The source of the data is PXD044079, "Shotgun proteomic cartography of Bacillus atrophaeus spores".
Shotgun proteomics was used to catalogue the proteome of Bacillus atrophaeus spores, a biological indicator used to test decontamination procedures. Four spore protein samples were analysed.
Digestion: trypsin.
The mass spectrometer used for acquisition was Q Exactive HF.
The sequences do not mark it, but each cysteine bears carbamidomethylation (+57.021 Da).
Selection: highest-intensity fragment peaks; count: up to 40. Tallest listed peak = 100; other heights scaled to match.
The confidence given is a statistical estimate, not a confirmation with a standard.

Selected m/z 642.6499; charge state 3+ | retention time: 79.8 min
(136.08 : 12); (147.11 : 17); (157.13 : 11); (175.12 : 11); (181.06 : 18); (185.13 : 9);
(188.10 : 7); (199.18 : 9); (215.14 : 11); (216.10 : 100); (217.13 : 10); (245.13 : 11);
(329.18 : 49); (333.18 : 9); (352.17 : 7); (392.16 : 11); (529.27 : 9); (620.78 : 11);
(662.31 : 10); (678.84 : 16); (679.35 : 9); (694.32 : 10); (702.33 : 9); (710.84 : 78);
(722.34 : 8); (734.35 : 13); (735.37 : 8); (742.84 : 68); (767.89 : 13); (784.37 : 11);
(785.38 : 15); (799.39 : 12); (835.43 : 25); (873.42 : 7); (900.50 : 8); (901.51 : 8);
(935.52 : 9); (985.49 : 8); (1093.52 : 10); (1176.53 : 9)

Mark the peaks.
- y1, 147.11
- y3, 333.18
- y6, 722.34
- y7, 835.43
- y9, 1093.52
- y10^2, 620.78
- y11^2, 694.32
- y12^2, 742.84
- b2, 216.10
- b3, 329.18
- y11-CH4SO^2, 662.31
- y12-CH4SO^2, 710.84
- a2, 188.10
- int(PF-CO), 217.13
- int(PF), 245.13
- int(PFM[+15.9949]), 392.16

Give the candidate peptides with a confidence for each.
SQLIPFM[+15.9949]EELM[+15.9949]NKGEK
Match confidence: confident

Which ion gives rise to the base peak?
m/z 216.10, ion b2, the first 2 residues (SQ), charge 1+.

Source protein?
UTP--glucose-1-phosphate uridylyltransferase (BATR1942_15735, A0ABM5M1Q4), residues 277 to 292.

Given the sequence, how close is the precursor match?
Computed m/z 642.6498, giving +0.2 ppm error.